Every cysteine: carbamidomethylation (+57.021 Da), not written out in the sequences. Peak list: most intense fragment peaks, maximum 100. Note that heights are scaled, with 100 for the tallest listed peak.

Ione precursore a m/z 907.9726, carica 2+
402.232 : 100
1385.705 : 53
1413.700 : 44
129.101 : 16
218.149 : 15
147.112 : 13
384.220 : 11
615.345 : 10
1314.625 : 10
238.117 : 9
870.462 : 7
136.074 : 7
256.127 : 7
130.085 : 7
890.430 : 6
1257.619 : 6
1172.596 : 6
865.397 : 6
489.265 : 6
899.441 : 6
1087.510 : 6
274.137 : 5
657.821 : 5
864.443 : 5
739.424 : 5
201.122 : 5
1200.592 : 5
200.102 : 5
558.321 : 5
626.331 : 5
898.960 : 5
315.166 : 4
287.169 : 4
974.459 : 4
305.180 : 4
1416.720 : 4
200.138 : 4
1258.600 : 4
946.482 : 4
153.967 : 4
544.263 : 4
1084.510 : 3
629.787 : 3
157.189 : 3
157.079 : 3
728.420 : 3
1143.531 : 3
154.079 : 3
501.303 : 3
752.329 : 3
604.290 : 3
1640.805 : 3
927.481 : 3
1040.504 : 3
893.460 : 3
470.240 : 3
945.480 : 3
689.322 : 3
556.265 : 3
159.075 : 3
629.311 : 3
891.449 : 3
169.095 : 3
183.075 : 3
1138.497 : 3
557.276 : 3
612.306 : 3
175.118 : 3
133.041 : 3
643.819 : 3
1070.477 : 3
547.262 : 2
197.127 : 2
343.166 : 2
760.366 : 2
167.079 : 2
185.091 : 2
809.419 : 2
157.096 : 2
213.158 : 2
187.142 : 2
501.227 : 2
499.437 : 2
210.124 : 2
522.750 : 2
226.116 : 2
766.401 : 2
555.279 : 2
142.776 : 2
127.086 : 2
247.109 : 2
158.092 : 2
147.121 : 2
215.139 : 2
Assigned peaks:
129.101 → y1-H2O
130.085 → y1-NH3
147.112 → y1
157.096 → int(GV)
159.075 → int(SA)
167.079 → int(PS-H2O)
183.075 → b2-NH3
185.091 → int(PS)
197.127 → int(VP)
200.102 → b2
200.138 → y2-H2O
201.122 → y2-NH3
213.158 → int(VL)
218.149 → y2
238.117 → int(PSA-H2O)
256.127 → int(PSA)
287.169 → y3-H2O
305.180 → y3
384.220 → y4-H2O
402.232 → y4
470.240 → b5
501.303 → y5
544.263 → b11++
558.321 → y6
615.345 → y7
626.331 → b7
629.311 → b13++
657.821 → b14++
728.420 → y8
739.424 → b8
870.462 → b9
898.960 → prec-H2O++
899.441 → prec-NH3++
927.481 → b10
945.480 → y10
1070.477 → b11-NH3
1087.510 → b11
1172.596 → a12
1200.592 → b12
1257.619 → b13
1314.625 → b14
1385.705 → a15
1413.700 → b15
Possible sequences:
1) AQGGRGVLMGCIGGVPSAK (prob. 0.99)
Modified residues: only the fixed ones; Molecular formula: C75H131N25O23S2; Calculated monoisotopic mass: 1813.9291 Da; Precursor error: +0.8 ppm; Backbone bonds with an ion: 14 of 18; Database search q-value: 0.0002

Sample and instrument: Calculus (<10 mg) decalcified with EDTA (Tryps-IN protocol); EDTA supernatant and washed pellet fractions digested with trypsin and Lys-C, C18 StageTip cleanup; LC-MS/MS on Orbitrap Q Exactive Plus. Sample conditions: organism: Homo sapiens; material: dental calculus (archaeological). Proteolytic enzyme: trypsin. Spectra were acquired by HCD fragmentation; the instrument was Q Exactive Plus.